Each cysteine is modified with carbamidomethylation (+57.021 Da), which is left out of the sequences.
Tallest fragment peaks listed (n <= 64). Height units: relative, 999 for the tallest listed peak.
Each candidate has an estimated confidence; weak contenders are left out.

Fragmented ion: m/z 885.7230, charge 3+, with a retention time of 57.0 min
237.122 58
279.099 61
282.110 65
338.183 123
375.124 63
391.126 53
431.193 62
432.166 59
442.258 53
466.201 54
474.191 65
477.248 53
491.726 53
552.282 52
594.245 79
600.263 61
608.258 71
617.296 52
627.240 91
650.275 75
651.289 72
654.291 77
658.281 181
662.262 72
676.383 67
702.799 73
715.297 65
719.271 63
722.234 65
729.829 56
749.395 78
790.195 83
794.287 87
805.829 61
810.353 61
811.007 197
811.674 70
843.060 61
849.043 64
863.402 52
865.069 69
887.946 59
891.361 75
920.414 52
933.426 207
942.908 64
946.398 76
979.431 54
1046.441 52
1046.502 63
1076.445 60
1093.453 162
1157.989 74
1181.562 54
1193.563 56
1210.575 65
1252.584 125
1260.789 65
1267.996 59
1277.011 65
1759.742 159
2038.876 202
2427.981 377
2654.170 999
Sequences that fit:
1. ILNEM(ox)MTYADTM(ox)YINTNEHYR 45%
2. ILNEM(ox)M(ox)TYADTMYINTNEHYR 40%
Protein match: Xaa-Pro aminopeptidase (SAMN05444388_109128, A0A1M5S5B0)
Organism: Flavobacterium johnsoniae
Measured neutral mass: 2654.147 Da
Peaks accounted for for the leading candidate: y2 338.18, b5-NH3 600.26, b5 617.30, y7 933.43, y8 1046.50, y17²⁺ 1093.45, y18²⁺ 1157.99, y16 2038.88

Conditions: Source organism: Flavobacterium johnsoniae. The study asks what the TamA-like lipoprotein TamL does in the Bacteroidota Flavobacterium johnsoniae, using an IPTG-controlled TamL depletion strain. Cells were grown with IPTG (TamL expressed) or without it (TamL depleted), and outer membrane fractions and outer membrane vesicles were compared by label-free proteomics, with lipidomics and pull-downs as further analyses. The digestion used trypsin. Data acquired on timsTOF Pro.